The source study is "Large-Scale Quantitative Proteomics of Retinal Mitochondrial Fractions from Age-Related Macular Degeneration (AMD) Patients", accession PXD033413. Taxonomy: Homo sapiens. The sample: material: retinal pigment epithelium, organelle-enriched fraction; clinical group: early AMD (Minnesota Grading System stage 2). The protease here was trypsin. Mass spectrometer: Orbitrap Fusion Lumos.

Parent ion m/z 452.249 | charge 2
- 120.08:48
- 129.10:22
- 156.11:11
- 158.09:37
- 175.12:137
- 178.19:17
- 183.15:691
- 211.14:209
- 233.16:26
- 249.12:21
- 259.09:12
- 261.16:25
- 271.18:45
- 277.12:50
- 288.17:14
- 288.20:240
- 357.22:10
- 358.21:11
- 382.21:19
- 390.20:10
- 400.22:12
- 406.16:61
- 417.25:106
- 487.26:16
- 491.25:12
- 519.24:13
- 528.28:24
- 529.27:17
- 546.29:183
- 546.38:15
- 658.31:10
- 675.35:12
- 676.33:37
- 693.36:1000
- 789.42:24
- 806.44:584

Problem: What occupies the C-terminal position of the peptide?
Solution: Arginine [R].

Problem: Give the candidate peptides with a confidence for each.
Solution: PLFEELR
Match probability: 99%

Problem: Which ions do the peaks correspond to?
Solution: imm. F 120.08, y1-NH3 158.09, y1 175.12, a2 183.15, b2 211.14, internal-LF-CO 233.16, internal-FE-CO 249.12, internal-EE 259.09, internal-LF 261.16, y2-NH3 271.18, internal-FE 277.12, y2 288.20, b3 358.21, y3-NH3 400.22, internal-FEE 406.16, y3 417.25, b4 487.26, internal-LFEE 519.24, y4-H2O 528.28, y4 546.29, y5-H2O 675.35, y5-NH3 676.33, y5 693.36, y6-NH3 789.42, y6 806.44

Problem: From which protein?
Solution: Ragulator complex protein LAMTOR3 (LAMTOR3, Q9UHA4), residues 112 to 118.